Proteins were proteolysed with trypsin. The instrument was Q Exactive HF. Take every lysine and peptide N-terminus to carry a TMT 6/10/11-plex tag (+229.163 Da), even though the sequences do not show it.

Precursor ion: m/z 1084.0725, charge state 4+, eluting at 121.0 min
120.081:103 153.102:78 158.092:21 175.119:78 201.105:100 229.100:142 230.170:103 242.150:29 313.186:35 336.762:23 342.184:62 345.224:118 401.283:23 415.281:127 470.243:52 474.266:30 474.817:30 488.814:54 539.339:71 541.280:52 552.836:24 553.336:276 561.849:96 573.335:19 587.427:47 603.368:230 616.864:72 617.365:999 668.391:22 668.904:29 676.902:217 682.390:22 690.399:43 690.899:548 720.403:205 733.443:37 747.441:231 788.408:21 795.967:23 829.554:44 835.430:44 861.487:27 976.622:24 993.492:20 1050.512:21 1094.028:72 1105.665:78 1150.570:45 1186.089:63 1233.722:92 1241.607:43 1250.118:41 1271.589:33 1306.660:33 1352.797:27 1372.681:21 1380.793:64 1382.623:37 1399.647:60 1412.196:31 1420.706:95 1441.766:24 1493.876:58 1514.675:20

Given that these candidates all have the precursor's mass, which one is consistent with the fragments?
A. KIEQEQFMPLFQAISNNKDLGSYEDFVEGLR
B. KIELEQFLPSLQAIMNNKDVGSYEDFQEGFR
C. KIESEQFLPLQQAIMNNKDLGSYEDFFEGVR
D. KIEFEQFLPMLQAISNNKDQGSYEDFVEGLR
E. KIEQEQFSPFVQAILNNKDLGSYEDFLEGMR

Option D.

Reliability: confident, 99%
Peak identities: 175.119 [y1], 345.224 [y3], 474.266 [y4], 573.335 [y5], 720.403 [y6], 835.430 [y7], 1271.589 [y11], 1399.647 [y12], 1514.675 [y13], 993.492 [y15^2], 1050.512 [y16^2], 1094.028 [y17^2], 1150.570 [y18^2], 1186.089 [y19^2], 1250.118 [y20^2], 1306.660 [y21^2], 1420.706 [y23^2], 587.427 [b1], 829.554 [b3], 415.281 [b3^2], 976.622 [b4], 488.814 [b4^2], 1105.665 [b5], 553.336 [b5^2], 1233.722 [b6], 617.365 [b6^2], 1380.793 [b7], 690.899 [b7^2], 1493.876 [b8], 747.441 [b8^2], 795.967 [b9^2], 861.487 [b10^2], 158.092 [y1-17], 1382.623 [y12-17], 1241.607 [y20-17^2], 1412.196 [y23-17^2], 682.390 [b7-17^2], 1352.797 [a7], 201.105 [int. PM-28], 229.100 [int. PM], 242.150 [int. LQ], 313.186 [int. LQA], 342.184 [int. LPM], 470.243 [int. PMLQ], 541.280 [int. PMLQA], 120.081 [F immonium], 230.170 [whole tag]